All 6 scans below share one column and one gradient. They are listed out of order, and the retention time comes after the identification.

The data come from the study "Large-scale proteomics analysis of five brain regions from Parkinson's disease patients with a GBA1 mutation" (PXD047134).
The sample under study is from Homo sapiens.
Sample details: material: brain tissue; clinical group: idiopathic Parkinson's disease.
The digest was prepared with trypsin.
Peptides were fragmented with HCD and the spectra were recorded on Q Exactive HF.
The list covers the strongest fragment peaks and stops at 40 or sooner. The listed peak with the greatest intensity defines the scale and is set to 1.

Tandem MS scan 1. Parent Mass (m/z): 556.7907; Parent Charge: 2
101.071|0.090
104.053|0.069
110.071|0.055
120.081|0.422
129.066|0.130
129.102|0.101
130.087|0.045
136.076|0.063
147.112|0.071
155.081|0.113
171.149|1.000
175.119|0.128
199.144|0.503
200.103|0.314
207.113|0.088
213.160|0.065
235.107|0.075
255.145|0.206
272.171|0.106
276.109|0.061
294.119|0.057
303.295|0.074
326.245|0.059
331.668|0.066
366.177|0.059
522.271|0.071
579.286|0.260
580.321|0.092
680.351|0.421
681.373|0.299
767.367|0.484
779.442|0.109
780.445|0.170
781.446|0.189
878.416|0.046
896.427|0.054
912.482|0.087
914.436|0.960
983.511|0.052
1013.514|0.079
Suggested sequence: VVFSTGSYPR
Assignment confidence: 99%
Identified fragments:
101.071|0.090 n/a
104.053|0.069 n/a
110.071|0.055 n/a
120.081|0.422 F immonium
129.066|0.130 n/a
129.102|0.101 n/a
130.087|0.045 n/a
136.076|0.063 Y immonium
147.112|0.071 n/a
155.081|0.113 n/a
171.149|1.000 a2
175.119|0.128 y1
199.144|0.503 b2
200.103|0.314 n/a
207.113|0.088 internal-FS-CO
213.160|0.065 n/a
235.107|0.075 internal-FS
255.145|0.206 y2-NH3
272.171|0.106 y2
276.109|0.061 n/a
294.119|0.057 n/a
303.295|0.074 n/a
326.245|0.059 n/a
331.668|0.066 y6-H2O 2+
366.177|0.059 n/a
522.271|0.071 y4
579.286|0.260 y5
580.321|0.092 n/a
680.351|0.421 n/a
681.373|0.299 n/a
767.367|0.484 y7
779.442|0.109 n/a
780.445|0.170 n/a
781.446|0.189 n/a
878.416|0.046 n/a
896.427|0.054 y8-H2O
912.482|0.087 n/a
914.436|0.960 y8
983.511|0.052 n/a
1013.514|0.079 y9
Eluted at 81.0 min

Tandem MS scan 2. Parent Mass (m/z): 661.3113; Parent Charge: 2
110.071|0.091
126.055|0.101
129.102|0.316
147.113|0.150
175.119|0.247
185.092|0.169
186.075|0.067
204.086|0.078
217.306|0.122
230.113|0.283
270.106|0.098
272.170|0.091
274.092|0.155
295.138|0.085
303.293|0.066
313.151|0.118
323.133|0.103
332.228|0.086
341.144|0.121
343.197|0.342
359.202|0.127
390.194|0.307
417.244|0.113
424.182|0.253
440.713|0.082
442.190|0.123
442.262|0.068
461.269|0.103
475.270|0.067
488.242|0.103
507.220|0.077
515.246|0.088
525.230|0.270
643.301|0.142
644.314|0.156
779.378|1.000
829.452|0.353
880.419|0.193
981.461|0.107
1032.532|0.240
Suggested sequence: (pyro)-QASATTPGHESPR
Assignment confidence: 99%
Identified fragments:
110.071|0.091 H immonium
126.055|0.101 n/a
129.102|0.316 n/a
147.113|0.150 n/a
175.119|0.247 y1
185.092|0.169 internal-SP
186.075|0.067 n/a
204.086|0.078 n/a
217.306|0.122 n/a
230.113|0.283 internal-ASA
270.106|0.098 b3
272.170|0.091 y2
274.092|0.155 n/a
295.138|0.085 n/a
303.293|0.066 n/a
313.151|0.118 n/a
323.133|0.103 b4-H2O
332.228|0.086 n/a
341.144|0.121 b4
343.197|0.342 n/a
359.202|0.127 y3
390.194|0.307 y7 2+
417.244|0.113 n/a
424.182|0.253 b5-H2O
440.713|0.082 y8 2+
442.190|0.123 b5
442.262|0.068 n/a
461.269|0.103 n/a
475.270|0.067 n/a
488.242|0.103 y4
507.220|0.077 n/a
515.246|0.088 n/a
525.230|0.270 b6-H2O
643.301|0.142 n/a
644.314|0.156 n/a
779.378|1.000 y7
829.452|0.353 n/a
880.419|0.193 y8
981.461|0.107 y9
1032.532|0.240 n/a
Eluted at 28.0 min

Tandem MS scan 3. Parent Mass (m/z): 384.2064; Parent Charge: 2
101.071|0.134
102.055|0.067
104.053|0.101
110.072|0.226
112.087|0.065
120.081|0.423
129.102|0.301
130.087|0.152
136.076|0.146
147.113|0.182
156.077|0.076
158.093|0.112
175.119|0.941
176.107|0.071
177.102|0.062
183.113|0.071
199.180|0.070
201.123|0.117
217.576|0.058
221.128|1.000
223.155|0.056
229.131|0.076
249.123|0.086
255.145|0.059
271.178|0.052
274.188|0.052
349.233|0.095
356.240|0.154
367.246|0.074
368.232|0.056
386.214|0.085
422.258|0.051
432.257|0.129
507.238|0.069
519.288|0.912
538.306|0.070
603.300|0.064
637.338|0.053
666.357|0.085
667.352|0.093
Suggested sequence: TFSSVAR
Assignment confidence: 98%
Identified fragments:
101.071|0.134 n/a
102.055|0.067 n/a
104.053|0.101 n/a
110.072|0.226 n/a
112.087|0.065 R-NH3 immonium
120.081|0.423 F immonium
129.102|0.301 n/a
130.087|0.152 n/a
136.076|0.146 n/a
147.113|0.182 n/a
156.077|0.076 n/a
158.093|0.112 y1-NH3
175.119|0.941 y1
176.107|0.071 n/a
177.102|0.062 n/a
183.113|0.071 n/a
199.180|0.070 n/a
201.123|0.117 n/a
217.576|0.058 n/a
221.128|1.000 a2
223.155|0.056 n/a
229.131|0.076 y2-NH3
249.123|0.086 b2
255.145|0.059 n/a
271.178|0.052 n/a
274.188|0.052 n/a
349.233|0.095 n/a
356.240|0.154 n/a
367.246|0.074 n/a
368.232|0.056 n/a
386.214|0.085 n/a
422.258|0.051 n/a
432.257|0.129 y4
507.238|0.069 n/a
519.288|0.912 y5
538.306|0.070 n/a
603.300|0.064 n/a
637.338|0.053 n/a
666.357|0.085 y6
667.352|0.093 n/a
Eluted at 32.9 min

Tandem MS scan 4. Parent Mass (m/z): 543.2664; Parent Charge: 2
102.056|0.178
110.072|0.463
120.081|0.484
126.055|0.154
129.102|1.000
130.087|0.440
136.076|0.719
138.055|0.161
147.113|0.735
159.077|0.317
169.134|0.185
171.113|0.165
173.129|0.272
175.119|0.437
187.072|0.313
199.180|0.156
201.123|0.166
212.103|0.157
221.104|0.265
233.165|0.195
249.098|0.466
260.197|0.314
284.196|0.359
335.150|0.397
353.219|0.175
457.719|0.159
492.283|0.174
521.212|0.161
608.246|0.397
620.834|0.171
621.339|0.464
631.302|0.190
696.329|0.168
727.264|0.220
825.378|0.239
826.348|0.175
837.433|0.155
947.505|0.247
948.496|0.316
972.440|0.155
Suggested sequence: (pyro)-QHEGYEVLK
Assignment confidence: 99%
Identified fragments:
102.056|0.178 E immonium
110.072|0.463 H immonium
120.081|0.484 n/a
126.055|0.154 n/a
129.102|1.000 y1-H2O
130.087|0.440 y1-NH3
136.076|0.719 Y immonium
138.055|0.161 n/a
147.113|0.735 y1
159.077|0.317 n/a
169.134|0.185 n/a
171.113|0.165 n/a
173.129|0.272 n/a
175.119|0.437 n/a
187.072|0.313 n/a
199.180|0.156 n/a
201.123|0.166 n/a
212.103|0.157 n/a
221.104|0.265 a2
233.165|0.195 n/a
249.098|0.466 b2
260.197|0.314 y2
284.196|0.359 n/a
335.150|0.397 n/a
353.219|0.175 n/a
457.719|0.159 n/a
492.283|0.174 n/a
521.212|0.161 n/a
608.246|0.397 n/a
620.834|0.171 n/a
621.339|0.464 n/a
631.302|0.190 n/a
696.329|0.168 n/a
727.264|0.220 b6
825.378|0.239 n/a
826.348|0.175 n/a
837.433|0.155 y7
947.505|0.247 n/a
948.496|0.316 n/a
972.440|0.155 n/a
Eluted at 65.4 min

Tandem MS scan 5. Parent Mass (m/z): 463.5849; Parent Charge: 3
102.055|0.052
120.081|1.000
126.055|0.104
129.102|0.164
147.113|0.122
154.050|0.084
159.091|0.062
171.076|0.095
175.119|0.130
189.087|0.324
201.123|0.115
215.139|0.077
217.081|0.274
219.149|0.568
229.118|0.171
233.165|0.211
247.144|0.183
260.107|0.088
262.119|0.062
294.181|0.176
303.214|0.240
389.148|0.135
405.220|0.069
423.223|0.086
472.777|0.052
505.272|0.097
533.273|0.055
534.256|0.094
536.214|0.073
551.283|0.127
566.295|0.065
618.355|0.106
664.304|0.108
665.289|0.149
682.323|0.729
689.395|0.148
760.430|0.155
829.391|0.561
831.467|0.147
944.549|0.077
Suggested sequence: SEVELAAALSDKR
Assignment confidence: 99%
Identified fragments:
102.055|0.052 E immonium
120.081|1.000 n/a
126.055|0.104 n/a
129.102|0.164 n/a
147.113|0.122 n/a
154.050|0.084 n/a
159.091|0.062 n/a
171.076|0.095 n/a
175.119|0.130 y1
189.087|0.324 a2
201.123|0.115 n/a
215.139|0.077 n/a
217.081|0.274 b2
219.149|0.568 n/a
229.118|0.171 n/a
233.165|0.211 n/a
247.144|0.183 n/a
260.107|0.088 n/a
262.119|0.062 n/a
294.181|0.176 n/a
303.214|0.240 y2
389.148|0.135 n/a
405.220|0.069 n/a
423.223|0.086 n/a
472.777|0.052 y9 2+
505.272|0.097 y4
533.273|0.055 n/a
534.256|0.094 n/a
536.214|0.073 n/a
551.283|0.127 n/a
566.295|0.065 n/a
618.355|0.106 y5
664.304|0.108 n/a
665.289|0.149 n/a
682.323|0.729 n/a
689.395|0.148 y6
760.430|0.155 y7
829.391|0.561 n/a
831.467|0.147 y8
944.549|0.077 y9
Eluted at 90.6 min

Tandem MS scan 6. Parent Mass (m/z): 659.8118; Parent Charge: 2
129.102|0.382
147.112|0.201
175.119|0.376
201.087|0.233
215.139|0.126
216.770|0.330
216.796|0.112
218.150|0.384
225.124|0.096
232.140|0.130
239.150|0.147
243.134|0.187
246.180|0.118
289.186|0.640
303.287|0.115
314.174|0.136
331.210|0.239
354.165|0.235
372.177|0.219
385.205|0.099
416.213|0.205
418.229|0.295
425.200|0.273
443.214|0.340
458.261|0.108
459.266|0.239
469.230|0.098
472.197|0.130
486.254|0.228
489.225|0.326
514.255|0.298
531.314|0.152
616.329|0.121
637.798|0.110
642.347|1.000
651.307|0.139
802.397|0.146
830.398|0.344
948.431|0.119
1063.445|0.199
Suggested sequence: VRDTTQEPC(cam)GR
Assignment confidence: 99%
Identified fragments:
129.102|0.382 n/a
147.112|0.201 n/a
175.119|0.376 y1
201.087|0.233 n/a
215.139|0.126 n/a
216.770|0.330 n/a
216.796|0.112 n/a
218.150|0.384 n/a
225.124|0.096 n/a
232.140|0.130 y2
239.150|0.147 b2-NH3
243.134|0.187 n/a
246.180|0.118 n/a
289.186|0.640 n/a
303.287|0.115 n/a
314.174|0.136 n/a
331.210|0.239 n/a
354.165|0.235 n/a
372.177|0.219 n/a
385.205|0.099 n/a
416.213|0.205 n/a
418.229|0.295 n/a
425.200|0.273 n/a
443.214|0.340 n/a
458.261|0.108 n/a
459.266|0.239 n/a
469.230|0.098 n/a
472.197|0.130 y4-NH3
486.254|0.228 n/a
489.225|0.326 y4
514.255|0.298 n/a
531.314|0.152 n/a
616.329|0.121 n/a
637.798|0.110 n/a
642.347|1.000 n/a
651.307|0.139 n/a
802.397|0.146 n/a
830.398|0.344 b7
948.431|0.119 n/a
1063.445|0.199 y9
Eluted at 17.5 min